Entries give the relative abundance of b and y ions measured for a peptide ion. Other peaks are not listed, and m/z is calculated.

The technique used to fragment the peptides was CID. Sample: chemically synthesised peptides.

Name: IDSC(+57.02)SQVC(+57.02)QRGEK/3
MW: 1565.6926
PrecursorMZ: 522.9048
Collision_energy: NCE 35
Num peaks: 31
147.113 1 y1
167.092 1 y3^2
229.118 9 b2
245.143 1 y4^2
276.155 1 y2
309.172 1 y5^2
316.150 1 b3
333.177 1 y3
389.187 2 y6^2
438.721 2 y7^2
476.181 1 b4
489.278 1 y4
502.751 3 y8^2
546.267 11 y9^2
563.213 1 b5
617.337 1 y5
617.769 1 b10^2
626.282 7 y10^2
646.280 5 b11^2
669.798 100 y11^2
691.272 1 b6
710.801 1 b12^2
727.312 52 y12^2
777.367 1 y6
790.340 1 b7
876.436 1 y7
950.371 1 b8
1004.494 1 y8
1078.429 1 b9
1091.526 1 y9
1291.552 1 b11

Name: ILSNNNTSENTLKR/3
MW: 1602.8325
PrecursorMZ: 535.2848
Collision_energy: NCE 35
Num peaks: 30
175.119 1 y1
208.653 1 y3^2
227.175 49 b2
259.176 1 y4^2
303.214 1 y2
314.207 4 b3
316.198 6 y5^2
380.719 1 y6^2
416.298 2 y3
424.235 4 y7^2
428.250 1 b4
474.759 5 y8^2
517.346 5 y4
531.781 2 y9^2
542.293 1 b5
588.802 10 y10^2
631.389 3 y5
645.823 27 y11^2
656.336 1 b6
715.368 1 b13^2
745.882 100 y13^2
757.384 1 b7
760.431 2 y6
844.416 1 b8
847.463 2 y7
948.511 1 y8
973.458 1 b9
1062.554 1 y9
1188.549 1 b11
1301.633 1 b12

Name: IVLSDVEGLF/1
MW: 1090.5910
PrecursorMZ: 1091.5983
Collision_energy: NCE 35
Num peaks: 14
326.244 1 b3
336.192 1 y3
413.276 1 b4
465.234 1 y4
528.303 3 b5
564.303 1 y5
627.371 9 b6
679.330 2 y6
756.414 11 b7
766.362 2 y7
813.435 45 b8
879.446 5 y8
926.519 100 b9
978.514 1 y9

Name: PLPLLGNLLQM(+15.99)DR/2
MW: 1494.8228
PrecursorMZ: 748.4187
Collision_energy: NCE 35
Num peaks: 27
211.144 1 b2
290.146 1 y2
308.197 1 b3
396.208 1 y6^2
421.281 3 b4
437.181 3 y3
534.365 7 b5
538.282 1 y9^2
565.240 9 y4
591.386 3 b6
594.824 1 y10^2
643.350 100 y11^2
678.324 7 y5
699.892 4 y12^2
705.429 2 b7
791.408 3 y6
818.513 3 b8
905.451 3 y7
931.598 5 b9
962.472 19 y8
1059.656 2 b10
1075.556 5 y9
1188.641 1 y10
1206.692 2 b11
1285.693 7 y11
1321.718 1 b12
1398.777 1 y12

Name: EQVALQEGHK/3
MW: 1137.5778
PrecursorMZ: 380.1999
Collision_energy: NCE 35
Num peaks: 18
147.113 1 y1
171.100 1 y3^2
235.622 1 y4^2
258.108 1 b2
284.172 1 y2
299.651 32 y5^2
341.193 1 y3
356.193 23 y6^2
357.177 1 b3
391.711 100 y7^2
428.214 1 b4
441.246 38 y8^2
470.236 1 y4
505.275 1 y9^2
541.298 1 b5
598.294 1 y5
669.357 1 b6
711.378 1 y6

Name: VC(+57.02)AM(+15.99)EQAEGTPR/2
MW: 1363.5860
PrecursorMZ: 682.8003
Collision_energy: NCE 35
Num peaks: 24
260.106 22 b2
272.172 71 y2
331.143 12 b3
373.219 19 y3
430.241 69 y4
444.215 1 y8^2
478.179 14 b4
517.732 1 y9^2
553.251 10 y10^2
559.283 47 y5
607.221 13 b5
630.321 52 y6
633.266 43 y11^2
735.280 19 b6
758.379 33 y7
806.317 21 b7
887.422 45 y8
935.360 37 b8
992.381 15 b9
1034.457 35 y9
1093.429 43 b10
1105.494 100 y10
1190.482 1 b11
1265.525 1 y11